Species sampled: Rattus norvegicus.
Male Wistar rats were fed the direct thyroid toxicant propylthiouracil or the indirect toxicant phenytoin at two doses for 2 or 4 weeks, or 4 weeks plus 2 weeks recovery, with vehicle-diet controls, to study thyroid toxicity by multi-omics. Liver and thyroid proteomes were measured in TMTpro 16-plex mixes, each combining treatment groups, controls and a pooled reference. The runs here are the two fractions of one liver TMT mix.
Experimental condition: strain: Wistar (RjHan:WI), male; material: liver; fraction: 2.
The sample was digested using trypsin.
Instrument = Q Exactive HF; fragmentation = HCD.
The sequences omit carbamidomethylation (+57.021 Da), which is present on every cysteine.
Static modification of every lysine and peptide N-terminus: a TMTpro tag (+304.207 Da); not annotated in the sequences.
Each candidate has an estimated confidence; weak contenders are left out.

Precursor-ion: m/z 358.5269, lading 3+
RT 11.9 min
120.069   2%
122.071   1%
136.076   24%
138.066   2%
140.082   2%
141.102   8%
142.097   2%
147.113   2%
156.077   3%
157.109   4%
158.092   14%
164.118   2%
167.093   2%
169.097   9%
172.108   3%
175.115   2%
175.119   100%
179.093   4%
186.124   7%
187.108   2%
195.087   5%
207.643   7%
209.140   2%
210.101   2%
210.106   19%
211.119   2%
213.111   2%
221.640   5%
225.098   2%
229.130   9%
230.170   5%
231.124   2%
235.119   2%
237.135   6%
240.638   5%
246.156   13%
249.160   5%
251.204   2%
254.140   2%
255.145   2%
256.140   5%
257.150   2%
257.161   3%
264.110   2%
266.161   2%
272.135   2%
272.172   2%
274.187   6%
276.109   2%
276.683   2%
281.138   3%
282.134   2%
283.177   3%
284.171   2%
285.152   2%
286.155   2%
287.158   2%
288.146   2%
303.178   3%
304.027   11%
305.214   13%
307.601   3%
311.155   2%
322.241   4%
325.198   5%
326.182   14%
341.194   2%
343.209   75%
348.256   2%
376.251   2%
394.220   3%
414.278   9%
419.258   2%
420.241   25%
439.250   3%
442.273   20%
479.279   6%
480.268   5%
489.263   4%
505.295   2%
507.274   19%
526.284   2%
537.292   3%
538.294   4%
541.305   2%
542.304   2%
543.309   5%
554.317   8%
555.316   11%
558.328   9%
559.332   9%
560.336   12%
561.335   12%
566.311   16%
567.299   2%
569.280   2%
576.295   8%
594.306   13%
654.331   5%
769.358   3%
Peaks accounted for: y1 +R 175.119, y2 +A 246.156, y3 +P 343.209, y3(2+) 172.108, y4 +H 480.268, y4(2+) 240.638, y5 +S 567.299, y6 +S 654.331, b1 +D 420.241, b2 +S 507.274, b3 +S 594.306, y1-H2O 157.109, y1-NH3 158.092, y2-NH3 229.130, y3-H2O 325.198, y3-NH3 326.182, b2-H2O 489.263, b3-H2O 576.295, a2 479.279, a3 566.311, PA-CO internal 141.102, PA internal 169.097, SH internal 225.098, HP internal 235.119, tag ion 305.214
Peptide candidates:
- DSSHPAR (0.99)
Modifications: only the fixed ones
Precursor mass error: +0.2 ppm
Intensity explained: 54%
Bond coverage: 6 of 6
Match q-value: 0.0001
Source protein: Na(+)/H(+) exchange regulatory cofactor NHE-RF3 (Pdzk1, Q9JJ40)
Protein's organism: Rattus norvegicus
Precursor neutral mass: 1072.559 Da
Order not fixed by the main ion series: none